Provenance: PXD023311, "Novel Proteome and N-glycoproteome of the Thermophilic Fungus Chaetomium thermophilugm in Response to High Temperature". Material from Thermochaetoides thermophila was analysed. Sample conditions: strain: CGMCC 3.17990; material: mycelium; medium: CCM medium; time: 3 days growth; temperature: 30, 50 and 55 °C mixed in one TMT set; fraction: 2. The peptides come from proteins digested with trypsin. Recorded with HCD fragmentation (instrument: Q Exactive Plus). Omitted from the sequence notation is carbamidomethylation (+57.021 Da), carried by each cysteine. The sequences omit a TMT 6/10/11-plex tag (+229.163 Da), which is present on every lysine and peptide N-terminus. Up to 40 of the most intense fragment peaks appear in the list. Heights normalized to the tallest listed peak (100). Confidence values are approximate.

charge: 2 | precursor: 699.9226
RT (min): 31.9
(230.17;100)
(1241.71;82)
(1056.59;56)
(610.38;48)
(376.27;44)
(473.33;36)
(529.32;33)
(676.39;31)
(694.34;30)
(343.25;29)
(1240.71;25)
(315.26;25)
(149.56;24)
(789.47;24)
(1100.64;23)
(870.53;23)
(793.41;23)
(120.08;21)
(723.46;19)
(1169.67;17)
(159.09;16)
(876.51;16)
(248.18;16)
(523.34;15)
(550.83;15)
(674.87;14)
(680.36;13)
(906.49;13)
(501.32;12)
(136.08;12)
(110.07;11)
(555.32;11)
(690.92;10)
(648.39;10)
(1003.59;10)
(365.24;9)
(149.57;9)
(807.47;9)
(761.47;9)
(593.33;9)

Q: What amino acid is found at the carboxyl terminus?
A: The residue is lysine (K).

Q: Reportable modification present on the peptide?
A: No modification to report.

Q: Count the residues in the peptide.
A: Its length is 8 residues.

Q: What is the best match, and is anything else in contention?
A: IGEFISFK, secure

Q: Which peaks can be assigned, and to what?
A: 120.08 [imm F]; 230.17 [intact tag]; 315.26 [a1]; 343.25 [b1]; 376.27 [y1]; 501.32 [a3]; 523.34 [y2]; 529.32 [b3]; 610.38 [y3]; 648.39 [a4]; 676.39 [b4]; 690.92 [precursor-H2O²⁺]; 723.46 [y4]; 761.47 [a5]; 789.47 [b5]; 870.53 [y5]; 876.51 [b6]; 1056.59 [y7]

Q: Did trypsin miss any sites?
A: There are none.

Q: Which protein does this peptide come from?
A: Glutamate pyruvate transaminase (CTHT_0044020, G0S8Z8, Chaetomium thermophilum), residues 274 to 281.

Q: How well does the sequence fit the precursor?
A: The theoretical value, m/z 699.9235, yields a relative error of -1.3 ppm.

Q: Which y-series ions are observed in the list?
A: y1, y2, y3, y4, y5 and y7.